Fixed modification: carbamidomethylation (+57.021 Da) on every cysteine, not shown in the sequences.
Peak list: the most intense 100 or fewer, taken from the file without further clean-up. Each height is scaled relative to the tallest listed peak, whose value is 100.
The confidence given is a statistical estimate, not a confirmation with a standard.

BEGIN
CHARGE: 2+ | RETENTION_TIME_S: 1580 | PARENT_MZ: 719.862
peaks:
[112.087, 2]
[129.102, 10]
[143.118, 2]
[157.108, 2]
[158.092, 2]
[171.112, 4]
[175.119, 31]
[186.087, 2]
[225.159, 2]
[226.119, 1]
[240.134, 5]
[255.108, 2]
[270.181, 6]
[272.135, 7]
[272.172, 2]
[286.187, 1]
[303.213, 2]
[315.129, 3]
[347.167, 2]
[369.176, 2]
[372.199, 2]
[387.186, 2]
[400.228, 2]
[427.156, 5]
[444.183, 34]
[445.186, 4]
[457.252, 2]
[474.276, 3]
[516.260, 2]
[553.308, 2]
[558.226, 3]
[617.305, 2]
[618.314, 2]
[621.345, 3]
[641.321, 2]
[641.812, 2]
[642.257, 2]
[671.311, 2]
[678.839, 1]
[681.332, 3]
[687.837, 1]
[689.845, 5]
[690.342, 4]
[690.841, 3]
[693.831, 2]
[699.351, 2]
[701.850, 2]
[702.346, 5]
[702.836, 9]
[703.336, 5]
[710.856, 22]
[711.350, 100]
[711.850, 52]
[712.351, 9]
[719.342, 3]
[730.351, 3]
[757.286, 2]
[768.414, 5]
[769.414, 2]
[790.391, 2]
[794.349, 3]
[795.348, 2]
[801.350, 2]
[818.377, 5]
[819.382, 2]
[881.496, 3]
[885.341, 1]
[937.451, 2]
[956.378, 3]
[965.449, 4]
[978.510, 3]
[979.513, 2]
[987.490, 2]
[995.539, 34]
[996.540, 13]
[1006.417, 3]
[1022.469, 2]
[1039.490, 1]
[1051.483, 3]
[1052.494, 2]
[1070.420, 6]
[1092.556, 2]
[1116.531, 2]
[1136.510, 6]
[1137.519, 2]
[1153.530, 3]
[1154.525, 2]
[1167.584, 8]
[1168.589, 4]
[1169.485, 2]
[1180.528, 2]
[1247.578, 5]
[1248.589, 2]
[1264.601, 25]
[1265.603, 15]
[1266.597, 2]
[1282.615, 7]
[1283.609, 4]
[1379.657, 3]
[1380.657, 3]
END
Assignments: 175.119 -> y_1, 303.213 -> y_2, 474.276 -> y_4, 621.345 -> y_5, 768.414 -> y_6, 881.496 -> y_7, 995.539 -> y_8, 1167.584 -> y_10, 1282.615 -> y_11, 641.812 -> y_11++, 272.135 -> b_2, 444.183 -> b_4, 558.226 -> b_5, 671.311 -> b_6, 818.377 -> b_7, 965.449 -> b_8, 1022.469 -> b_9, 1136.510 -> b_10, 1264.601 -> b_11, 157.108 -> y_1-H2O, 158.092 -> y_1-NH3, 286.187 -> y_2-NH3, 400.228 -> y_3-NH3, 457.252 -> y_4-NH3, 978.510 -> y_8-NH3, 1092.556 -> y_9-H2O, 255.108 -> b_2-NH3, 427.156 -> b_4-NH3, 801.350 -> b_7-NH3, 1247.578 -> b_11-NH3, 937.451 -> a_8, 710.856 -> p-H2O++, 711.350 -> p-NH3++, 112.087 -> imm R-NH3, 445.186 -> b_4 M+1, 711.850 -> p-NH3++ M+1, 712.351 -> p-NH3++ M+2, 769.414 -> y_6 M+1, 819.382 -> b_7 M+1, 979.513 -> y_8-NH3 M+1, 996.540 -> y_8 M+1, 1137.519 -> b_10 M+1, 1168.589 -> y_10 M+1, 1248.589 -> b_11-NH3 M+1, 1265.603 -> b_11 M+1, 1266.597 -> b_11 M+2, 1283.609 -> y_11 M+1
Rank 1: RDGDNIFFGNKR
Conf.: near certain, 99%
PTMs: none | Molecular formula: C62H95N21O19 | Calculated monoisotopic mass: 1437.7113 Da | Explained intensity: 75% | Backbone bonds with an ion: 10 of 11 | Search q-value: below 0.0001 | Source protein: Uncharacterized protein (CTI18_03575, A0A2G8IAC2) | Measured neutral mass: 1437.709 Da

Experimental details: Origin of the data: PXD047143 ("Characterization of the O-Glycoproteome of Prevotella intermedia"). Sample origin: Prevotella intermedia ATCC 25611 = DSM 20706. Sample conditions: strain: ATCC 25611. The sample was digested using trypsin. Analysis was carried out on Orbitrap Fusion Lumos.